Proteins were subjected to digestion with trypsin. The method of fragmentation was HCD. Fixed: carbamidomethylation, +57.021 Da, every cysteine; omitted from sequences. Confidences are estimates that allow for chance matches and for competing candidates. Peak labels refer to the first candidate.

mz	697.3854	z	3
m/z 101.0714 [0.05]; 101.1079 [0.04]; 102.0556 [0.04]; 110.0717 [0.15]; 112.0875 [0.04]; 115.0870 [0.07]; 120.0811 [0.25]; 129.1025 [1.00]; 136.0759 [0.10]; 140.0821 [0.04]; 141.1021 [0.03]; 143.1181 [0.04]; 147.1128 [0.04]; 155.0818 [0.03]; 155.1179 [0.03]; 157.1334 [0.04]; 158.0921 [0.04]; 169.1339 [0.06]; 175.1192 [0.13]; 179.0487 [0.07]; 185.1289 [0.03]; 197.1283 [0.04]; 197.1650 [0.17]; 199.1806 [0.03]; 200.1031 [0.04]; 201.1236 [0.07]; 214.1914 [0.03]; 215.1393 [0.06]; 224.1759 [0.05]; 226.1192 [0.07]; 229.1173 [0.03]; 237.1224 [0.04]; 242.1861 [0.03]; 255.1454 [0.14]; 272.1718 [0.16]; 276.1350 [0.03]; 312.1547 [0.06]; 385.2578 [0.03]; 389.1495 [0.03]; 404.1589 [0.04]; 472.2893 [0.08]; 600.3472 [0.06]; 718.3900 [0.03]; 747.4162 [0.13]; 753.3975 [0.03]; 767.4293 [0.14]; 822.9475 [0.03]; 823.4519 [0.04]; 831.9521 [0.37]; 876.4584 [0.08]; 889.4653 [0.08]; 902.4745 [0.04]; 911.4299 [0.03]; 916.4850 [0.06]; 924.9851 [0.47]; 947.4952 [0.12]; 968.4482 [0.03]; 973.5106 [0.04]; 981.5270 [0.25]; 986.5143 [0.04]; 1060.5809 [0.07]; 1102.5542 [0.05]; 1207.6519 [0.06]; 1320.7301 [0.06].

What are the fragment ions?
{"101.0714": "Imm-Q", "101.1079": "a1", "102.0556": "Imm-E", "112.0875": "Imm-R-NH3", "120.0811": "Imm-F", "157.1334": "IA-CO internal", "158.0921": "y1-NH3", "175.1192": "y1", "185.1289": "IA internal", "201.1236": "SI internal", "214.1914": "a2", "224.1759": "b2-H2O", "242.1861": "b2", "255.1454": "y2-NH3", "272.1718": "y2", "276.1350": "FQ internal", "385.2578": "y3", "472.2893": "y4", "600.3472": "y5", "747.4162": "y6", "767.4293": "y13^2+", "822.9475": "y14-H2O^2+", "823.4519": "y14-H2O^2+ 13C", "831.9521": "y14^2+", "876.4584": "y7", "889.4653": "y15^2+", "924.9851": "y16^2+", "947.4952": "y8", "981.5270": "y17^2+", "1060.5809": "y9", "1207.6519": "y10", "1320.7301": "y11"}

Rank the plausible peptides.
{"KIADEGRLFLAEFQSIPR": "almost certain"}

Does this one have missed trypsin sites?
missed=2; after K1 and R7.

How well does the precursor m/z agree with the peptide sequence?
Calculation gives m/z 697.3846, hence an error of +1.1 ppm.